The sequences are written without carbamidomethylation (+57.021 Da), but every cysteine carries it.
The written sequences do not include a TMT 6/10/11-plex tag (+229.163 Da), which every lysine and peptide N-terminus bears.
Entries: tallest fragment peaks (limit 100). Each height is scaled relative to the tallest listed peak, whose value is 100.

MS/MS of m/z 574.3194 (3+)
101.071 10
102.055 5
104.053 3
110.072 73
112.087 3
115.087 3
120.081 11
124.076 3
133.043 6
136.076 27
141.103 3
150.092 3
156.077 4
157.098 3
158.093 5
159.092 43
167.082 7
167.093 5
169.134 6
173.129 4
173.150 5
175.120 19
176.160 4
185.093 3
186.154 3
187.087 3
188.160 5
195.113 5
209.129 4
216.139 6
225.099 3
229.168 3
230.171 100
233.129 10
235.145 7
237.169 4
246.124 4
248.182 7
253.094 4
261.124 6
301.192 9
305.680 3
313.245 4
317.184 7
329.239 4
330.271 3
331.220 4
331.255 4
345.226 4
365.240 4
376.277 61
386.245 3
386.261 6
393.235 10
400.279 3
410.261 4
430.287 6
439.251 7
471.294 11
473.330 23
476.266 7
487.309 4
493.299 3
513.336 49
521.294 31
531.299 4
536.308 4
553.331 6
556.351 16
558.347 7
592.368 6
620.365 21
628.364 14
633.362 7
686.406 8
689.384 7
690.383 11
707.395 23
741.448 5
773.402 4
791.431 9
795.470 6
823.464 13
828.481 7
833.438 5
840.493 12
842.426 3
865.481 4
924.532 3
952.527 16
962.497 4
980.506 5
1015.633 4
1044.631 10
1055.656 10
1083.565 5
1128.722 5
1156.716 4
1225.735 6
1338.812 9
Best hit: YQVSWSLDHK - very high
Mods: only the fixed ones
Elemental formula: C74[13C]8H123N17[15N]2O21
Calculated monoisotopic mass: 1719.9350 Da
Mass error: +0.8 ppm
Bonds covered: 9 of 9
Protein match: Translocon-associated protein subunit delta (SSR4, P51571)
Protein positions: 86-95
Stretches of unproven order: none
Ion assignments: Q immonium at 101.071, H immonium at 110.072, Y immonium at 136.076, W immonium at 159.092, int. DH-CO at 225.099, whole tag at 230.171, int. DH at 253.094, y3-H2O++ at 305.680, a1 at 365.240, y1 at 376.277, b1 at 393.235, a2 at 493.299, y2 at 513.336, b2 at 521.294, a3 at 592.368, b3 at 620.365, y3 at 628.364, b4-H2O at 689.384, b4 at 707.395, y4 at 741.448, y5 at 828.481, b6-H2O at 962.497, b6 at 980.506

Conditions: organism=Homo sapiens. Experimental condition: strain: iPSC line with NKX2-1 GFP and SFTPC tdTomato reporters; material: iPSC-derived alveolar epithelial type 2 cells; genotype: doxycycline-inducible KRAS G12D in AAVS1; extract: whole proteome; tmt mix: doxycycline vs vehicle. Proteins were cut into peptides with trypsin. Spectra were acquired on Q Exactive HF-X. Note that fragments of known charge are reported as if singly charged.